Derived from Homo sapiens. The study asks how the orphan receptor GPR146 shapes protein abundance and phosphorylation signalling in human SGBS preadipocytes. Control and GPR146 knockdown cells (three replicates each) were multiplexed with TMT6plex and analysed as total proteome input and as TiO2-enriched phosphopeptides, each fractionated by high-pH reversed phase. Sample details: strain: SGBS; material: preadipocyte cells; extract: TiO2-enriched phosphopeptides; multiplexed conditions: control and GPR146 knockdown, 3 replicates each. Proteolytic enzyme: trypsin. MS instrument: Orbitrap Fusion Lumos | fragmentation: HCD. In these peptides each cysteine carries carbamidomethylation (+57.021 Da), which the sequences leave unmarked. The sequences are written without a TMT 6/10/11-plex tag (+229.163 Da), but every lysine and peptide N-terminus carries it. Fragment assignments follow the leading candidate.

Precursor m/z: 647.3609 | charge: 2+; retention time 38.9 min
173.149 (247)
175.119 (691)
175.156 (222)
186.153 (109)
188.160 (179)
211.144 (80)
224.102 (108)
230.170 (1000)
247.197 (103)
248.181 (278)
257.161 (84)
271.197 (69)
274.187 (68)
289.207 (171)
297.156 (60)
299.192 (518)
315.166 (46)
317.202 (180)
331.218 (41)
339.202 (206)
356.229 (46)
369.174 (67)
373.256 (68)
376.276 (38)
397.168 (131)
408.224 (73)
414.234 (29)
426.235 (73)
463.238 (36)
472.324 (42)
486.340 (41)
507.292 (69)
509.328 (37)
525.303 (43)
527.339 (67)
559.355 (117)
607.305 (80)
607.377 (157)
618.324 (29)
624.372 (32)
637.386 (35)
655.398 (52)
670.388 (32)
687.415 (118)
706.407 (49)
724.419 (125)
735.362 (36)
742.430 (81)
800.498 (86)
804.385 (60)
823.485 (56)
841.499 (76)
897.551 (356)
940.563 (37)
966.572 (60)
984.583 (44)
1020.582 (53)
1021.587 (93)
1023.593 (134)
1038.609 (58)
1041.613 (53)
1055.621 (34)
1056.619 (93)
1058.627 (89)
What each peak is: 230.170 = intact tag, 175.119 = y1, 897.551 = y8, 339.202 = int PLQ, 397.168 = b1, 724.419 = b5-H3PO4, 687.415 = y6, 559.355 = y5, 800.498 = y7, 257.161 = y2-NH3, 607.305 = b3, 426.235 = int PLQS, 373.256 = y3, 274.187 = y2, 369.174 = a1, 297.156 = int QSV-H2O, 804.385 = b5-H2O, 823.485 = b6-H3PO4, 356.229 = y3-NH3, 315.166 = int QSV, 525.303 = int PLQSV, 472.324 = y4, 509.328 = b3-H3PO4, 735.362 = b4, 637.386 = b4-H3PO4, 624.372 = int PLQSVV, 670.388 = y6-NH3, 414.234 = int QSVV
Proposed peptide: S(ph)PLQSVVVR, probability 99%
Mods: phosphorylation on S1 | Intensity explained: 50% | Bond coverage: 8 of 8 | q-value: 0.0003 | Observed mass: 1292.707 Da